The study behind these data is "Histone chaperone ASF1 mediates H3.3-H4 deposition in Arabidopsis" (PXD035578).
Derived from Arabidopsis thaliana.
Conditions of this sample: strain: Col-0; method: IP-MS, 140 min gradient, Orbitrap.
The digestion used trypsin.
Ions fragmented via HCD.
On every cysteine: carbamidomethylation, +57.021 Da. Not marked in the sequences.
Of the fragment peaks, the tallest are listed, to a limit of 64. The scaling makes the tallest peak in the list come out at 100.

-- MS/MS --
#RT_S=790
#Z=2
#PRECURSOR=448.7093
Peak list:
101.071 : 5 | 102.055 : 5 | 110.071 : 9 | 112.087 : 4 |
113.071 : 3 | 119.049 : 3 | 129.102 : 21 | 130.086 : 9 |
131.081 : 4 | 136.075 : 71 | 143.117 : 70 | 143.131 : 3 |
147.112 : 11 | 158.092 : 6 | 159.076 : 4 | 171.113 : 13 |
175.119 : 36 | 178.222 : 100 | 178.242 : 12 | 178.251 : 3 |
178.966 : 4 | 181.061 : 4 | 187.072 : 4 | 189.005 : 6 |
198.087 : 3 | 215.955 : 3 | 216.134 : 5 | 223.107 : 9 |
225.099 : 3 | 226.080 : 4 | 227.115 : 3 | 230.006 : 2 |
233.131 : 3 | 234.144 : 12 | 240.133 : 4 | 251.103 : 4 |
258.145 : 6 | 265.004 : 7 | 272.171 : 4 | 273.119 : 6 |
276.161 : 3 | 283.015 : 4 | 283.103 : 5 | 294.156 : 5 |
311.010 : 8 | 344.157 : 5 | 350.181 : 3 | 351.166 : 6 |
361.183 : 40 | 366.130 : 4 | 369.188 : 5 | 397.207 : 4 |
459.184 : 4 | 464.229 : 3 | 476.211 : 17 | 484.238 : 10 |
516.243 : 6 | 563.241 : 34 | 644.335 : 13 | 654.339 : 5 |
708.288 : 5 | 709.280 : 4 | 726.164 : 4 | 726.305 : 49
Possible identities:
#1 AVYSDADR, probability 0.99
Modifications: none | Molecular formula: C37H57N11O15 | Error: +0.5 ppm | Share of listed intensity explained: 53% | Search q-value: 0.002 | Termini: one end was not made by the enzyme
Peak labels:
y1	175.119
y3	361.183
y4	476.211
y5	563.241
y6	726.305
b2	171.113
y1-NH3	158.092
y2-NH3	273.119
y3-NH3	344.157
y4-NH3	459.184
y6-H2O	708.288
y6-NH3	709.280
a2	143.117
internal DA-CO	159.076
internal DA	187.072
internal YS-CO	223.107
internal YS	251.103
internal YSD	366.130
imm R-NH3	112.087
imm Y	136.075